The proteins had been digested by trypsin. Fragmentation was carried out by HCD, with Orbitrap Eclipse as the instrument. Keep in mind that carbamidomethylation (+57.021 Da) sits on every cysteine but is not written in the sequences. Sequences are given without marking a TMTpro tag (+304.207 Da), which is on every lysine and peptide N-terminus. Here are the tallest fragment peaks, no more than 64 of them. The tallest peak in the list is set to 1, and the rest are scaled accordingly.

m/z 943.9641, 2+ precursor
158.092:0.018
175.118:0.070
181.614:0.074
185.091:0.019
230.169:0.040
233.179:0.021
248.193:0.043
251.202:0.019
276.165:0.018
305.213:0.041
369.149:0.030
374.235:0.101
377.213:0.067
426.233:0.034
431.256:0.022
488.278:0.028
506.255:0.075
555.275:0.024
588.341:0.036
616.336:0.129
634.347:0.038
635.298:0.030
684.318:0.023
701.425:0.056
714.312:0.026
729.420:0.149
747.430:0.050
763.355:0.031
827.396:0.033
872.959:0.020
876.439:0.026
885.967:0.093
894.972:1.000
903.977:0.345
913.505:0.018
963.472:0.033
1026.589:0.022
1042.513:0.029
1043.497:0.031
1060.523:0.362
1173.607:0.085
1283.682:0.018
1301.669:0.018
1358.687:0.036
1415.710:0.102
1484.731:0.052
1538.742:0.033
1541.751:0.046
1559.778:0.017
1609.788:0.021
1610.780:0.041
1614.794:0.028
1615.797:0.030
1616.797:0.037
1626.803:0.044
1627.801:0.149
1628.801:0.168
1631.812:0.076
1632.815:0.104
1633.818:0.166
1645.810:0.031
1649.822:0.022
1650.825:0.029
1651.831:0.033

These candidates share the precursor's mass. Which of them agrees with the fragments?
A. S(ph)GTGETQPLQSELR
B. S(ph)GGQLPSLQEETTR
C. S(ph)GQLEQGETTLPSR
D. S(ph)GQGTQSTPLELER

B = S(ph)GGQLPSLQEETTR. Matches among the b and y ions: 3 for A, 15 for B, 3 for C and 5 for D.

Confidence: 99%
Peak identities:
175.118	y1
276.165	y2
377.213	y3
506.255	y4
635.298	y5
763.355	y6
876.439	y7
963.472	y8
1060.523	y9
1173.607	y10
1301.669	y11
1358.687	y12
1415.710	y13
714.312	b4
827.396	b5
158.092	y1-NH3
1042.513	y9-H2O
1043.497	y9-NH3
431.256	b2-H3PO4
488.278	b3-H3PO4
616.336	b4-H3PO4
729.420	b5-H3PO4
913.505	b7-H3PO4
1026.589	b8-H3PO4
1283.682	b10-H3PO4
894.972	p-H3PO4^2
185.091	PS internal
426.233	QLPS internal
555.275	PSLQE internal
684.318	PSLQEE internal
305.213	whole tag